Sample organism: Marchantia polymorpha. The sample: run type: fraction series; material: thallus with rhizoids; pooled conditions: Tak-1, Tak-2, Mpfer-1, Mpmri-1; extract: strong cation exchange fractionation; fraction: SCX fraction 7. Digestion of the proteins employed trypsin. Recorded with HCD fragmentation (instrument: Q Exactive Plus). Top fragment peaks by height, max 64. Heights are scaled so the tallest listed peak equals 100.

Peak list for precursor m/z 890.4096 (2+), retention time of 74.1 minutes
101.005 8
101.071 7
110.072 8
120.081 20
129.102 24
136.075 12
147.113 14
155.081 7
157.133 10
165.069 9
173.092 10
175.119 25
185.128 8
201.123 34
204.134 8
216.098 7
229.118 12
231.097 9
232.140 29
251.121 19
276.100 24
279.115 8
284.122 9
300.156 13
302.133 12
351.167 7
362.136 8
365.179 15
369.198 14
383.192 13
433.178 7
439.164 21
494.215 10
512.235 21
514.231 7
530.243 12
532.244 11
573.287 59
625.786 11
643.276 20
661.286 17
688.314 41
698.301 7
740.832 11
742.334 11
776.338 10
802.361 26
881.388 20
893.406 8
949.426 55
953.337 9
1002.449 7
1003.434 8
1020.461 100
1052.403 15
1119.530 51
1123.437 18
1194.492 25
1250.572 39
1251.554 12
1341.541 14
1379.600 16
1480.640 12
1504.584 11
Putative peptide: EVATEMVAFNN(deam)GFHGR (secure)
Modified residues: deamidation on N11
Formula: C77H114N22O25S
Theoretical neutral mass: 1778.8046 Da
Precursor mass error: +0.0 ppm
Matched intensity: 64%
Bond coverage: 13 of 15
Measured neutral mass: 1778.805 Da
Fragment ions: 110.072 = imm H | 120.081 = imm F | 155.081 = internal-AT-H2O | 173.092 = internal-AT | 175.119 = y1 | 201.123 = a2 | 229.118 = b2 | 231.097 = internal-TE | 232.140 = y2 | 284.122 = internal-ATE-H2O | 300.156 = b3 | 302.133 = internal-ATE | 362.136 = internal-TEM | 369.198 = y3 | 383.192 = b4-H2O | 512.235 = b5-H2O | 530.243 = b5 | 573.287 = y5 | 625.786 = y11(2+) | 643.276 = b6-H2O | 661.286 = b6 | 688.314 = y6 | 740.832 = y13(2+) | 742.334 = b7-H2O | 802.361 = y7 | 949.426 = y8 | 1003.434 = y9-NH3 | 1020.461 = y9 | 1119.530 = y10 | 1250.572 = y11 | 1379.600 = y12